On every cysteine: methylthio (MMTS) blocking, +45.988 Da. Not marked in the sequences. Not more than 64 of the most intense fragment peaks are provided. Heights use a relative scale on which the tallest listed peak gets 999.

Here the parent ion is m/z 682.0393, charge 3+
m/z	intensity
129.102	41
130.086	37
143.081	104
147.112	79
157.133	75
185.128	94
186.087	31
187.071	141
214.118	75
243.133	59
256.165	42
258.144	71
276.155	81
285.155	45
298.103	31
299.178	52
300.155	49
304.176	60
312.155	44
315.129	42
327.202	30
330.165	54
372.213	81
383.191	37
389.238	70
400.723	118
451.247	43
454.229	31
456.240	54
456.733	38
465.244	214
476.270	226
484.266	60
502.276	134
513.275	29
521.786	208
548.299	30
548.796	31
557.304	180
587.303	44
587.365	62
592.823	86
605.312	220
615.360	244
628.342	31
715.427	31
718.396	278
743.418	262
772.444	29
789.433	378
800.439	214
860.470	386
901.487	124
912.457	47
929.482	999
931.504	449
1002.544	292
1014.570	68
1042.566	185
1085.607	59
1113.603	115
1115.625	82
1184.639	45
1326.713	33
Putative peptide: RFPTLQGELAAAAIESLEK 0.99
Modified residues: none; Calculated mass: 2043.1001 Da; Mass error: -1.9 ppm; Explained intensity: 98%; Backbone bonds with an ion: 16 of 18; Measured neutral mass: 2043.096 Da; Stretches of unproven order: R1-F2, P3-T4
Peak assignments: 129.102 [y1-H2O], 130.086 [y1-NH3], 143.081 [int. AA], 147.112 [y1], 157.133 [int. LA-CO], 185.128 [int. LA], 186.087 [int. QG], 187.071 [int. GE], 214.118 [int. AAA], 243.133 [int. EL], 256.165 [int. LAA], 258.144 [y2-H2O], 276.155 [y2], 285.155 [int. AAAA], 299.178 [b5-H2O++], 300.155 [int. GEL], 304.176 [b2], 312.155 [int. IES-H2O], 315.129 [int. QGE], 327.202 [int. LAAA], 330.165 [int. IES], 372.213 [b6++], 389.238 [y3], 400.723 [b7++], 456.240 [b8-H2O++], 456.733 [b8-NH3++], 465.244 [b8++], 476.270 [y4], 484.266 [b4-H2O], 502.276 [b4], 513.275 [b9-NH3++], 521.786 [b9++], 548.299 [b10-H2O++], 548.796 [b10-NH3++], 557.304 [b10++], 587.303 [y5-H2O], 587.365 [a5], 592.823 [b11++], 605.312 [y5], 615.360 [b5], 628.342 [b12++], 715.427 [a6], 718.396 [y6], 743.418 [b6], 772.444 [a7], 789.433 [y7], 800.439 [b7], 860.470 [y8], 901.487 [a8], 912.457 [b8-NH3], 929.482 [b8], 931.504 [y9], 1002.544 [y10], 1014.570 [a9], 1042.566 [b9], 1085.607 [a10], 1113.603 [b10], 1115.625 [y11], 1184.639 [b11], 1326.713 [b13]

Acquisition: The sample originates from Marchantia polymorpha. Digestion was done with trypsin. Spectra from Orbitrap Exploris 480, fragmentation method HCD.